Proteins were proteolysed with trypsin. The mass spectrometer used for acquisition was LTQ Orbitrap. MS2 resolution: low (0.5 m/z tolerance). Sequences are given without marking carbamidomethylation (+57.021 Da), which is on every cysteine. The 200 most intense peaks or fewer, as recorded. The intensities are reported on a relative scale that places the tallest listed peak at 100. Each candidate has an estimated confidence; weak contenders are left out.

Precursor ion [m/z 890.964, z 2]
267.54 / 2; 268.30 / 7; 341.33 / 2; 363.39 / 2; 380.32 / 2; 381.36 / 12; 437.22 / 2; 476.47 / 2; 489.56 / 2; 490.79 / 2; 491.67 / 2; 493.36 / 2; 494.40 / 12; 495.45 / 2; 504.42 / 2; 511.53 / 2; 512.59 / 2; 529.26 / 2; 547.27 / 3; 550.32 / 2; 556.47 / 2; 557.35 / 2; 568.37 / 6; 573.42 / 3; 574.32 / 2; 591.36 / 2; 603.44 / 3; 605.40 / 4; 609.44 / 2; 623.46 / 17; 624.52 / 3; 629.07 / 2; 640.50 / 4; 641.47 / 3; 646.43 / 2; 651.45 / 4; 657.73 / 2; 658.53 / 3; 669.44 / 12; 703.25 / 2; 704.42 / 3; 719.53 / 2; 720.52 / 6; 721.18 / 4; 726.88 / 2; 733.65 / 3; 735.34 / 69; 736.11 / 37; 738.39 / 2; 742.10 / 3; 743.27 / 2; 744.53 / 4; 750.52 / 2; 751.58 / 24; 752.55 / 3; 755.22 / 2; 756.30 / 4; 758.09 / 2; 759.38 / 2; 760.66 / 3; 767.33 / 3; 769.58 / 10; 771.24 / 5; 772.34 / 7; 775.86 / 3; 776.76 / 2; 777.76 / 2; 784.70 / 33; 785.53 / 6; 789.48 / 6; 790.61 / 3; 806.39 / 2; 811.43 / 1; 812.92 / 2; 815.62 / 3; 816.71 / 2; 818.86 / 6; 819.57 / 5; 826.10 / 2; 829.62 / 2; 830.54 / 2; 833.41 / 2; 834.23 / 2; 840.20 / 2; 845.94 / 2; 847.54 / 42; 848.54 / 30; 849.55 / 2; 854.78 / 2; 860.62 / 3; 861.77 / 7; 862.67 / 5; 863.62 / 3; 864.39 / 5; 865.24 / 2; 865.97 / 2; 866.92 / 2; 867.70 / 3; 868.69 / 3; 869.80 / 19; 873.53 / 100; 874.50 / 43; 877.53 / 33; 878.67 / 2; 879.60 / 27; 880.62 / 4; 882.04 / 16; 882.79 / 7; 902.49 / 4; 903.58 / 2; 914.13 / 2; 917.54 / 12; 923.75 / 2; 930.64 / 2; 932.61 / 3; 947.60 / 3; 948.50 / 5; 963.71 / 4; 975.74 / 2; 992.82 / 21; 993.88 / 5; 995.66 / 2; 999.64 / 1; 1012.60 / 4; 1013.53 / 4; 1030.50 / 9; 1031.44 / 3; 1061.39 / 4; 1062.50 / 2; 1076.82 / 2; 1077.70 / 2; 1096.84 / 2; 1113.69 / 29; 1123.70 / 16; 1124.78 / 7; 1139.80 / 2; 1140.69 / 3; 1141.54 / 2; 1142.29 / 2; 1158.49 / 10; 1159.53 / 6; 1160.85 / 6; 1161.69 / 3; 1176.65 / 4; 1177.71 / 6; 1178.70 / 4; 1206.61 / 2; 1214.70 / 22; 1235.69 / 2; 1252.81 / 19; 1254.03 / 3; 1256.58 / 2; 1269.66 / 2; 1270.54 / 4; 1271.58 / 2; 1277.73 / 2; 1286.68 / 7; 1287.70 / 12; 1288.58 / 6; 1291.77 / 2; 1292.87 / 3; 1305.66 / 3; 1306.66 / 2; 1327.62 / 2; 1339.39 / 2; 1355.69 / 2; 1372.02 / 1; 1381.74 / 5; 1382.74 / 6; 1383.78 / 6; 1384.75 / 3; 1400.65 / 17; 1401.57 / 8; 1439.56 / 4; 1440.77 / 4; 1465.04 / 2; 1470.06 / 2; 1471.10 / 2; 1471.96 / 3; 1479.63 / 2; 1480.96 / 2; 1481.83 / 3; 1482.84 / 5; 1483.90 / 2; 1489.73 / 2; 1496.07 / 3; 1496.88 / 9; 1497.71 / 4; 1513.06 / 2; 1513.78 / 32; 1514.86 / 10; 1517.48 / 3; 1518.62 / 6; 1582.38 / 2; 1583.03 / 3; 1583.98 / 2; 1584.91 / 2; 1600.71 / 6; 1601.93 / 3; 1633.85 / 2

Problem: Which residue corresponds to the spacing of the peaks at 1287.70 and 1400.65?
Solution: With a residue mass of 113.08, leucine or isoleucine (L/I) matches the gap of 112.95.

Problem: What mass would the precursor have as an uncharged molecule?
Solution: With 1.00728 as the proton mass, (m/z − 1.00728) × 2 = 1779.913 Da.

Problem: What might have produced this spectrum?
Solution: LNATEEMLQQELLSR[Label:13C(6)]
Est. probability: 99%

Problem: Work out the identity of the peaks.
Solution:
ion	m/z
y2	268.30
y3	381.36
y4	494.40
y5	623.46
y6	751.58
y7	879.60
y8	992.82
y9	1123.70
y10	1252.81
y11	1381.74
y12	1482.84
b5	529.26
b7	789.48
b8	902.49
b9	1030.50
b11	1287.70
b12	1400.65
b13	1513.78
y4-H2O	476.47
b9-H2O	1012.60
b9-NH3	1013.53
b10-H2O	1140.69
b11-H2O	1269.66
b12-H2O	1382.74
b13-NH3	1496.88
precursor-H2O²⁺	882.04
y4 13C	495.45
y5 13C	624.52
y6 13C	752.55
b7 13C	790.61
y7 13C	880.62
b8 13C	903.58
y8 13C	993.88
b9 13C	1031.44
y9 13C	1124.78
b11 13C	1288.58
b12 13C	1401.57
y12 13C	1483.90
b13-NH3 13C	1497.71
b13 13C	1514.86

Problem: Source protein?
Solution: Liprin-beta-1 (Ppfibp1, Q8C8U0), residues 148 to 162.

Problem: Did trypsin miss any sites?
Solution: No missed sites.

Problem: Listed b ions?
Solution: b5, b7, b8, b9, b11, b12 and b13.

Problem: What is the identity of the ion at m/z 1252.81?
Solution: You are looking at y10 at m/z 1252.81, which corresponds to the last 10 residues (EMLQQELLSR), charge 1+.